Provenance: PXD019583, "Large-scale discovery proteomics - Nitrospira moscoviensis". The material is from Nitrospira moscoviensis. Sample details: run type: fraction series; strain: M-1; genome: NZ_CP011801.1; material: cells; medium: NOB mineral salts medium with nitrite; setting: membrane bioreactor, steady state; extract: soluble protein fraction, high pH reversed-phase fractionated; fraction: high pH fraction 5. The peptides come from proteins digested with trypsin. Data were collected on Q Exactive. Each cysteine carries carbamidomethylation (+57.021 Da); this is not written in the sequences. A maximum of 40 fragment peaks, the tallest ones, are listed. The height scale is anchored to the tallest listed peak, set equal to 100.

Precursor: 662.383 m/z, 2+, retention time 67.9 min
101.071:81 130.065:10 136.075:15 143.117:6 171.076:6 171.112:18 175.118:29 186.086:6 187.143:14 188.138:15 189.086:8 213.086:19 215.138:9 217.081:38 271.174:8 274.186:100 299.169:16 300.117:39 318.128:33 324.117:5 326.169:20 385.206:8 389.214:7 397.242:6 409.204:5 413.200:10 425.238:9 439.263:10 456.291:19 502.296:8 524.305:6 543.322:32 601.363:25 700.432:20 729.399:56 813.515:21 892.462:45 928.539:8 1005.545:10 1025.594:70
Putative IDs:
1) LGQPDLVVIDVR, probability 99%
Modified residues: none | Calculated mass: 1322.7558 Da | Backbone bonds with an ion: 10 of 11 | Source protein: Sulfurtransferase (NITMOv2_3597, A0A0K2GGM9) | Species: Nitrospira moscoviensis
Assigned peaks:
101.071 81 imm Q
130.065 10 ?
136.075 15 ?
143.117 6 a2
171.076 6 ?
171.112 18 b2
175.118 29 y1
186.086 6 ?
187.143 14 ?
188.138 15 ?
189.086 8 ?
213.086 19 ?
215.138 9 ?
217.081 38 ?
271.174 8 a3
274.186 100 y2
299.169 16 b3
300.117 39 ?
318.128 33 ?
324.117 5 ?
326.169 20 int(PDL)
385.206 8 ?
389.214 7 y3
397.242 6 ?
409.204 5 ?
413.200 10 ?
425.238 9 int(PDLV)
439.263 10 ?
456.291 19 ?
502.296 8 y4
524.305 6 int(PDLVV)
543.322 32 ?
601.363 25 y5
700.432 20 y6
729.399 56 ?
813.515 21 y7
892.462 45 ?
928.539 8 y8
1005.545 10 ?
1025.594 70 y9
Probably co-isolated: TDTLYWSPALR (2+), giving 217.081 b2; 318.128 b3; 456.291 y4; 543.322 y5; 729.399 y6; 892.462 y7; 1005.545 y8